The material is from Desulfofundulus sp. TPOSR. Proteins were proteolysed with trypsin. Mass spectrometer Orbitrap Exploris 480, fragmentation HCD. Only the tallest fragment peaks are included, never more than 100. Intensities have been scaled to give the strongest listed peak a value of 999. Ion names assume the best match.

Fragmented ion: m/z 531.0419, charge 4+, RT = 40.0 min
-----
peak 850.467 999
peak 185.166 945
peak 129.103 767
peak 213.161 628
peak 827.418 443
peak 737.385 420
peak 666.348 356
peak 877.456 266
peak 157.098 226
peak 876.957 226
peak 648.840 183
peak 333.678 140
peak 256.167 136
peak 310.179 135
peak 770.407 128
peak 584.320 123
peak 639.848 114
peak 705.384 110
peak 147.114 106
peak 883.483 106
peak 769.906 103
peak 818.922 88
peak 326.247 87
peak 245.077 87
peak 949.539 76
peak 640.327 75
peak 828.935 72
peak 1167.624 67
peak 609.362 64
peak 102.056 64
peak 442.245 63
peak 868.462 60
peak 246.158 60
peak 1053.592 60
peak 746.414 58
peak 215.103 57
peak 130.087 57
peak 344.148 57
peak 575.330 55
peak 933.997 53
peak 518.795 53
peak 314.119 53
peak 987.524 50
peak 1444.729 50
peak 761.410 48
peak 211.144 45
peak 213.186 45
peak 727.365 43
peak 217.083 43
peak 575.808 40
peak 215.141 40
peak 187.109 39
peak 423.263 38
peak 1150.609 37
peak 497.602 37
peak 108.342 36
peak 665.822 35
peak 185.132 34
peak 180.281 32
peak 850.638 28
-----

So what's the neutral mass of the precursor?
Take the m/z, subtract 1.00728, multiply what remains by 4, and you get 2120.138 Da.

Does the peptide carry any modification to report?
No, none to report.

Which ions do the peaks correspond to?
102.056 immonium E, 129.103 a2, 130.087 y1-NH3, 147.114 y1, 157.098 b2, 256.167 b3, 310.179 y2, 344.148 internal VDE, 423.263 y3, 442.245 y7++, 575.808 y10-NH3++, 584.320 y10++, 609.362 y5, 640.327 y11-NH3++, 648.840 y11++, 705.384 y12++, 746.414 y6, 769.906 y13++, 770.407 y13++ iso1, 827.418 y14++, 876.957 y15++, 877.456 y15++ iso1, 883.483 y7, 1053.592 y9, 1150.609 y10-NH3, 1167.624 y10

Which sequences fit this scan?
{"GVVLVDEIENGLHHSVLYK": "almost certain"}

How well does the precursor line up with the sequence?
Theoretical m/z = 531.0389, thus error = +5.6 ppm.

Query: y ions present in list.
y1, y2, y3, y5, y6, y7, y9, y10, y11, y12, y13, y14 and y15.